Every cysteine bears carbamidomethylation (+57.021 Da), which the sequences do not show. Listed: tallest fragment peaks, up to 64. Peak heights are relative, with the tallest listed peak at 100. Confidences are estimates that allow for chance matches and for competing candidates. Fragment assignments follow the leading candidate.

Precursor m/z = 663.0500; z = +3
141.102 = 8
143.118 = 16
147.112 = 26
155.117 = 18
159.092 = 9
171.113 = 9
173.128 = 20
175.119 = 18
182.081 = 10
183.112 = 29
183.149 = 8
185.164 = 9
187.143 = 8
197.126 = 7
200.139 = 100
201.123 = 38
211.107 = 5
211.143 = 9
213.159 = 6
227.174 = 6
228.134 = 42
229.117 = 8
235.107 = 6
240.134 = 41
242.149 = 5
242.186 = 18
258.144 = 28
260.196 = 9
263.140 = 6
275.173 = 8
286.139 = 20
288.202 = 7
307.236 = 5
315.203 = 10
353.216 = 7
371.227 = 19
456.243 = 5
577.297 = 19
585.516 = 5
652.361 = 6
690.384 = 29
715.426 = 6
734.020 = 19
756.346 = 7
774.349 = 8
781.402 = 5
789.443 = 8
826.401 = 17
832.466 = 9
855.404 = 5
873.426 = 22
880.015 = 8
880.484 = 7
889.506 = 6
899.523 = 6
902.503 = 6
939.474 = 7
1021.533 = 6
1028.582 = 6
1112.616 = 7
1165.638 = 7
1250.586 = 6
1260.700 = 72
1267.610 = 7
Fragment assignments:
147.112,y1 +K
260.196,y2 +L
577.297,y5 +MDA
690.384,y6 +I
1260.700,y12
880.015,y17^2
229.117,b2 +N(deam)L
286.139,b3 +G
242.186,y2-18
211.107,b2-18
201.123,a2
258.144,a3
371.227,internal-LGSL
Leading candidate: N(deam)LGSLLKPGGFLVIMDALK, 65%; else NLGSLLKPGGFLVIMDALK selected as M+1, 25%
From protein: Nicotinamide N-methyltransferase (NNMT, P40261) | Position in protein: 182-200

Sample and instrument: Material from Homo sapiens was analysed. Sample conditions: strain: OVISE; material: cultured cells; genotype: ARID1A mutant with tet-inducible wild-type ARID1A; treatment: doxycycline (ARID1A induction); dose: 1 µg/ml; time: 96 h; medium: RPMI 1640 with 10% fetal calf serum. Digestion: trypsin. Ions fragmented via HCD.